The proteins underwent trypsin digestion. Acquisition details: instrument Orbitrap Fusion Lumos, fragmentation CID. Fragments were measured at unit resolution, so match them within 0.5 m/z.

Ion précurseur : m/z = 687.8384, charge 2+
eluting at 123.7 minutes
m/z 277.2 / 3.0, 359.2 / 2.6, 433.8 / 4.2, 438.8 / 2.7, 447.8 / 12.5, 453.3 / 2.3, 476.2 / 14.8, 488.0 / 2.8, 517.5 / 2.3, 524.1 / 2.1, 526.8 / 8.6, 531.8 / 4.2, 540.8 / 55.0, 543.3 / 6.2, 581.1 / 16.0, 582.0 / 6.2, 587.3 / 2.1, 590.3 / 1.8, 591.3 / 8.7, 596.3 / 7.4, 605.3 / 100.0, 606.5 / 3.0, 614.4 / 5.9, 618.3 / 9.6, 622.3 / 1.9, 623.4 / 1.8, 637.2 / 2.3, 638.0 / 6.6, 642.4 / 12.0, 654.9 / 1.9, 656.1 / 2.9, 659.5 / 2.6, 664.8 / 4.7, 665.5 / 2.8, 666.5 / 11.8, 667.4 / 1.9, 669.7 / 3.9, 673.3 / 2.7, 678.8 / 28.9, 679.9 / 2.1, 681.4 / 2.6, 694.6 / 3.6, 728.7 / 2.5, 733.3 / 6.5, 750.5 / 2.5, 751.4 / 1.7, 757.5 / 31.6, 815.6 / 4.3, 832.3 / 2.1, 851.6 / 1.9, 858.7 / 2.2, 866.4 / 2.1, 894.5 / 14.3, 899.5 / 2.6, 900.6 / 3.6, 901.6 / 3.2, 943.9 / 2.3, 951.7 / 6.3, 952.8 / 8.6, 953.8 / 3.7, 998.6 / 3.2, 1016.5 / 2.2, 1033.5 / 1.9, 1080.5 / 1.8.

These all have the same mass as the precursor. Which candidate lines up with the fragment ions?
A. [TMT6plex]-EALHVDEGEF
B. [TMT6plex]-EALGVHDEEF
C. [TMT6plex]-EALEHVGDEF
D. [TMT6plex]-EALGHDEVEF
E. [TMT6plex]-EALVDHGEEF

Choice E ([TMT6plex]-EALVDHGEEF).

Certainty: confident
Ion assignments:
277.2,y(2)-H2O
359.2,b(1)
447.8,b(6)++
476.2,b(7)++
540.8,b(8)++
543.3,b(3)
605.3,b(9)++
614.4,a(4)
618.3,y(5)
642.4,b(4)
678.8,precursor-H2O++
733.3,y(6)
757.5,b(5)
832.3,y(7)
894.5,b(6)
951.7,b(7)
1016.5,y(9)
1080.5,b(8)